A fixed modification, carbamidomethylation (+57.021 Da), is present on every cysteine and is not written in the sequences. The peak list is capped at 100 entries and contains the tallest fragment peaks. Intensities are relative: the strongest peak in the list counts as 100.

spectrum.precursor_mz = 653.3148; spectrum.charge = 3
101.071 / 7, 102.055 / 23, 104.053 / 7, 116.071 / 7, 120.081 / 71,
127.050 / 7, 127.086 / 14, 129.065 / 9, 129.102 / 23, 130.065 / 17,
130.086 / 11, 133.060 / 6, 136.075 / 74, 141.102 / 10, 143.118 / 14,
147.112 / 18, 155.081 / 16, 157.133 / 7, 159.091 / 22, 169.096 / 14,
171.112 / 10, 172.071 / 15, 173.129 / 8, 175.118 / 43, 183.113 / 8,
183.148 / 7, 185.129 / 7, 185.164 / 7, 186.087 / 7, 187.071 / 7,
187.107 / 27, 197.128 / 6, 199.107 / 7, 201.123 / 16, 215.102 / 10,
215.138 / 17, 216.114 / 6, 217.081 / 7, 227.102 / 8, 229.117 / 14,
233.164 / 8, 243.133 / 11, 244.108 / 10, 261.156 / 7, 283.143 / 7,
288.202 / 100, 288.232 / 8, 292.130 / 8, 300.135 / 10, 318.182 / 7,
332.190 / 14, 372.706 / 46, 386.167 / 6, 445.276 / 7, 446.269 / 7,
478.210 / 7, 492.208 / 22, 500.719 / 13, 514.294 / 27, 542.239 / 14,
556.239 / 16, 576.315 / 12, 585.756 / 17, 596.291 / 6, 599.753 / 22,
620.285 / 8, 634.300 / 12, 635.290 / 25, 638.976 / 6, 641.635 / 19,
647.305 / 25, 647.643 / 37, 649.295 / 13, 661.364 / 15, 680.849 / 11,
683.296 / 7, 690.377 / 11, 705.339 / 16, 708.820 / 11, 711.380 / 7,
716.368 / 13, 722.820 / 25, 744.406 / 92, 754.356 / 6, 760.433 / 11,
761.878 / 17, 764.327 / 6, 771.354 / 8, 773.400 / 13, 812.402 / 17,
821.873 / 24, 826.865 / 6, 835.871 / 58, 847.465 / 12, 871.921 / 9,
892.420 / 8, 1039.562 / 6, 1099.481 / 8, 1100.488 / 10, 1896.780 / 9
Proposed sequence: GNYTLGLPEQSVFPEIR plus a calcium ion in place of two protons (+37.947 Da), site not determined
Conf.: 90%
From protein: Large ribosomal subunit protein uL5c (AXG93_3256s1100, A0A176VLP2) | Location: 210-226 | Organism: Marchantia polymorpha | Precursor neutral mass: 1956.923 Da
What each peak is: 288.202 is y2, 136.075 is Imm-Y, 120.081 is Imm-F, 175.118 is y1, 647.643 is parent-NH3^3+, 514.294 is y4, 647.305 is parent-H2O^3+, 102.055 is Imm-E, 812.402 is y14^2+, 761.878 is y13^2+, 705.339 is y12^2+, 661.364 is y5, 172.071 is b2, 847.465 is y7, 760.433 is y6, 620.285 is y10^2+, 101.071 is Imm-Q, 596.291 is y15^3+

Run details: Sample origin: Marchantia polymorpha. The study compares Marchantia polymorpha knock-down mutants of the FERONIA homolog (Mpfer-1) and the MARIS homolog (Mpmri-1) with wild-type Tak-1 and Tak-2 by transcriptomics and proteomics. It asks how these cell wall integrity components regulate defense and abscisic acid responses. Thalli with rhizoids ground, urea/DTT extraction, chloroform-methanol precipitation, trypsin digest; pooled library SCX StageTip fractionation; EASY-nLC 1200 C18 nanoLC, Q Exactive Plus, data-dependent Top15 HCD. The proteins underwent trypsin digestion. Data were collected with HCD fragmentation on Q Exactive Plus.